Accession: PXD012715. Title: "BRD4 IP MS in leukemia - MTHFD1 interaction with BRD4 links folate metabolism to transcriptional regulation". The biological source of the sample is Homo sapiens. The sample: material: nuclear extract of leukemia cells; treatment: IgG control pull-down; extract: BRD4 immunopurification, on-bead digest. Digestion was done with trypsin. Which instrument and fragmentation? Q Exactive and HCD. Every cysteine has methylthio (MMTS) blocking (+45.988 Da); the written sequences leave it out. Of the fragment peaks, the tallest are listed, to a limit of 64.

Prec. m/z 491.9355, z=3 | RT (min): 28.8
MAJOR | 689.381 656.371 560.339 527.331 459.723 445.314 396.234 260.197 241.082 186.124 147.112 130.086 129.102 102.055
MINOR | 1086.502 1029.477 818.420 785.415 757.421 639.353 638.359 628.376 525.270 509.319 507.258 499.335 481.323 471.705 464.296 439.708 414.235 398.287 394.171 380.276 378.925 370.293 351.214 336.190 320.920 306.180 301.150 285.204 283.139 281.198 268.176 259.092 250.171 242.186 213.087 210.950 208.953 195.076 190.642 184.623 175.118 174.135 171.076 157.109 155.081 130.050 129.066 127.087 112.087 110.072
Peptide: RKLEEEEDGKLK
Confidence in the match: near certain, 99%
Alternatives: none close
Modifications: none
Calculated mass: 1472.7835 Da
Bonds covered: 10 of 11
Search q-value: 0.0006
Observed mass: 1472.785 Da
Order not shown by the fragments: R1-K2
Annotated peaks: 147.112: y1, 260.197: y2, 445.314: y4, 560.339: y5, 689.381: y6, 818.420: y7, 285.204: b2, 398.287: b3, 527.331: b4, 656.371: b5, 785.415: b6, 1029.477: b8, 1086.502: b9, 129.102: y1-H2O, 130.086: y1-NH3, 242.186: y2-H2O, 336.190: y6-H2O²⁺, 268.176: b2-NH3, 380.276: b3-H2O, 190.642: b3-H2O²⁺, 509.319: b4-H2O, 638.359: b5-H2O, 639.353: b5-NH3, 370.293: a3, 499.335: a4, 628.376: a5, 757.421: a6, 301.150: internal-DGK, 414.235: internal-DGKL, 102.055: imm. E, 112.087: imm. R-NH3